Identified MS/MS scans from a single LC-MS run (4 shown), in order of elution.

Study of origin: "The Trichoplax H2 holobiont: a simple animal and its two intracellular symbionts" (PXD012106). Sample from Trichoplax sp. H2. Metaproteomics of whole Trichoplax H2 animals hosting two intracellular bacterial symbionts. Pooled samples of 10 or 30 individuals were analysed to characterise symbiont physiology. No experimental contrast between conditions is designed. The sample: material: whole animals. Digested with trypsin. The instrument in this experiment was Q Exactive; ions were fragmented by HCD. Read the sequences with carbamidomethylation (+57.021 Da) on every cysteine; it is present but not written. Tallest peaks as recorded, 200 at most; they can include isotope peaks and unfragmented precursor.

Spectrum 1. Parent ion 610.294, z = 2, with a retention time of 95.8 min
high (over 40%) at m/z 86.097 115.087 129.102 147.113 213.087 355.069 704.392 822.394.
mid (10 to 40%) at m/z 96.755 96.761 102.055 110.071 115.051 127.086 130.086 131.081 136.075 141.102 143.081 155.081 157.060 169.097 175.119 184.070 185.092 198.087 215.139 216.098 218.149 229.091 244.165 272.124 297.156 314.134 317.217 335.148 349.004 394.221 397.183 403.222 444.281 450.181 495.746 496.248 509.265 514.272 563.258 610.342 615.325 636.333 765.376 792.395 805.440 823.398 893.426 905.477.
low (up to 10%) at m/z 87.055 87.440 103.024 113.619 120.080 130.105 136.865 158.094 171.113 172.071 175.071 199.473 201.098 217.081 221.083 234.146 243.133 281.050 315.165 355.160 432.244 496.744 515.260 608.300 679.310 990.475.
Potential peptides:
  GGGGPAGEGFDVAK with an M+1 precursor	almost certain
Monoisotopic mass: 1217.5677 Da
Backbone bonds with an ion: 11 of 13
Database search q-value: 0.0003
Assigned peaks: 87.055: a(2)+ | 102.055: imm. E | 115.051: b(2)+ | 120.080: imm. F | 129.102: y(1)-H2O+ | 130.086: y(1)-NH3+ | 130.105: y(1)-H2O+ isotope | 147.113: y(1)+ | 172.071: b(3)+ | 201.098: a(4)+ | 218.149: y(2)+ | 229.091: b(4)+ | 317.217: y(3)+ | 355.160: int(PAGE) | 397.183: b(6)+ | 432.244: y(4)+ | 495.746: y(10)++ | 496.248: y(10)++ isotope | 636.333: y(6)+ | 765.376: y(7)+ | 822.394: y(8)+ | 823.398: y(8)+ isotope | 893.426: y(9)+ | 990.475: y(10)+

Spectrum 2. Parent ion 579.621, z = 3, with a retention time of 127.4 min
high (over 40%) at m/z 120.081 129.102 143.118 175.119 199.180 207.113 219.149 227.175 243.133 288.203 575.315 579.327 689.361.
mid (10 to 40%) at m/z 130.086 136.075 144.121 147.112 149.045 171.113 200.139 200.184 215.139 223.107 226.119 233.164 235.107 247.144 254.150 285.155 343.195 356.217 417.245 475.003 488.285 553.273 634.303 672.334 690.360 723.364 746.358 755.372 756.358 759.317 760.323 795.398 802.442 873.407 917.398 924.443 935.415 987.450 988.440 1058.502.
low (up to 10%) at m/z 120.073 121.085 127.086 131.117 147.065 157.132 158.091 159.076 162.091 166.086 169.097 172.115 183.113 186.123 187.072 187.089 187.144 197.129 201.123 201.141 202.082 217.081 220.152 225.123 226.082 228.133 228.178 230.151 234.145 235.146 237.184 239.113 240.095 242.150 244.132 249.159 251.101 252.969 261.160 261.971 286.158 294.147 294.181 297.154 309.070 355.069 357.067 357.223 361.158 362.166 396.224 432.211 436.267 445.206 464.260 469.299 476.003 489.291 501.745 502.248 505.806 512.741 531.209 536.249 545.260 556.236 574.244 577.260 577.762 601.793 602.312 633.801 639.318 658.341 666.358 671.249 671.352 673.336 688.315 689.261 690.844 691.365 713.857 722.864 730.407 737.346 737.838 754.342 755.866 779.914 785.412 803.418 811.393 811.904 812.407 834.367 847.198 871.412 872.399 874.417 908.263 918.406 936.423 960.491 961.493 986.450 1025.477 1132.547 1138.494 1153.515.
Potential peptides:
  VFDKDGN[Deamidated]GTINSAELR	highly likely
Monoisotopic mass: 1735.8377 Da
Backbone bonds with an ion: 11 of 15
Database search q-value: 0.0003
Assigned peaks: 120.081: imm. F | 121.085: imm. F isotope | 158.091: y(1)-NH3+ | 175.119: y(1)+ | 219.149: a(2)+ | 220.152: a(2)+ isotope | 247.144: b(2)+ | 288.203: y(2)+ | 294.147: b(5)-H2O++ | 362.166: b(3)+ | 417.245: y(3)+ | 488.285: y(4)+ | 489.291: y(4)+ isotope | 575.315: y(5)+ | 671.352: y(6)-H2O+ | 672.334: y(6)-NH3+ | 673.336: y(6)-NH3+ isotope | 689.361: y(6)+ | 690.360: y(6)+ isotope | 691.365: y(6)+ 2nd isotope | 737.346: y(14)-NH3++ | 759.317: b(7)-H2O+ | 760.323: b(7)-NH3+ | 785.412: y(7)-NH3+ | 802.442: y(7)+ | 834.367: b(8)+ | 917.398: b(9)-H2O+ | 918.406: b(9)-H2O+ isotope | 935.415: b(9)+ | 936.423: b(9)+ isotope | 1058.502: y(10)-NH3+ | 1132.547: y(11)+

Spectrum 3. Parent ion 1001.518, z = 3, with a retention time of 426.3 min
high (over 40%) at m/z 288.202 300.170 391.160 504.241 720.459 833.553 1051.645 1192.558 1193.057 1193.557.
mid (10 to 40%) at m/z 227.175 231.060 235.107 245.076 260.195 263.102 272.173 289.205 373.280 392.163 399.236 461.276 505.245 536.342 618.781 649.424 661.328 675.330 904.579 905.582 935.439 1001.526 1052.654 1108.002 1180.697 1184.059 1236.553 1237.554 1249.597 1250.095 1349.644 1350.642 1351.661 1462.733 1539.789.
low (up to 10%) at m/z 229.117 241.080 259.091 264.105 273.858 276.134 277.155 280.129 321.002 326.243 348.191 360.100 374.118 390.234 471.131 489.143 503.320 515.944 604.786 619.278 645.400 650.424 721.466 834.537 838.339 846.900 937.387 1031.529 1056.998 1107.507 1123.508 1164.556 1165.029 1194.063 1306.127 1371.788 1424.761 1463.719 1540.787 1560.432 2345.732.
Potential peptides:
  IWVLADHDGDNLLDDEEFALALYLIK with an M+1 precursor	highly likely
Monoisotopic mass: 3000.5121 Da
Backbone bonds with an ion: 17 of 25
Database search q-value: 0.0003
Assigned peaks: 227.175: int(LL) | 229.117: int(LD) | 231.060: int(DD) | 241.080: int(EE-H2O) | 245.076: int(DE) | 259.091: int(EE) | 260.195: y(2)+ | 272.173: a(2)+ | 277.155: int(LY) | 300.170: b(2)+ | 348.191: int(ALY) | 360.100: int(DDE) | 373.280: y(3)+ | 374.118: int(DEE) | 390.234: int(LYL) | 399.236: b(3)+ | 461.276: int(LALY) | 489.143: int(DDEE) | 503.320: int(LYLI) | 504.241: b(9)++ | 536.342: y(4)+ | 618.781: b(11)++ | 619.278: b(11)++ isotope | 649.424: y(5)+ | 650.424: y(5)+ isotope | 675.330: b(12)++ | 720.459: y(6)+ | 721.466: y(6)+ isotope | 833.553: y(7)+ | 846.900: b(15)++ | 904.579: y(8)+ | 905.582: y(8)+ isotope | 1051.645: y(9)+ | 1052.654: y(9)+ isotope | 1180.697: y(10)+ | 1236.553: b(11)+ | 1237.554: b(11)+ isotope | 1306.127: b(23)-H2O++ | 1349.644: b(12)+ | 1350.642: b(12)+ isotope | 1424.761: y(12)+ | 1462.733: b(13)+ | 1539.789: y(13)+ | 1540.787: y(13)+ isotope

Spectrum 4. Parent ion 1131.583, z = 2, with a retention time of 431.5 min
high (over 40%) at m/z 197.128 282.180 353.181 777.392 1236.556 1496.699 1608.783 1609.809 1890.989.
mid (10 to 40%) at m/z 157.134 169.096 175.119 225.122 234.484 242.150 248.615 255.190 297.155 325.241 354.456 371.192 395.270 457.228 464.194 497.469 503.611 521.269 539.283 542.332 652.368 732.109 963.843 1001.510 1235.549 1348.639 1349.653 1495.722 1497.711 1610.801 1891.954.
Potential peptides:
  ELQPAIIFIDEVDSLLCER with an M+2 precursor	almost certain
Monoisotopic mass: 2259.1457 Da
Backbone bonds with an ion: 9 of 18
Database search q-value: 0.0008
Assigned peaks: 175.119: y(1)+ | 225.122: b(2)-H2O+ | 282.180: int(PAI) | 297.155: int(QPA) | 353.181: b(3)-H2O+ | 371.192: b(3)+ | 457.228: int(IDEV) | 464.194: y(3)+ | 521.269: b(5)-H2O+ | 539.283: b(5)+ | 542.332: int(PAIIF) | 652.368: b(6)+ | 777.392: y(6)+ | 1235.549: y(10)+ | 1236.556: y(10)+ isotope | 1348.639: y(11)+ | 1349.653: y(11)+ isotope | 1495.722: y(12)+ | 1608.783: y(13)+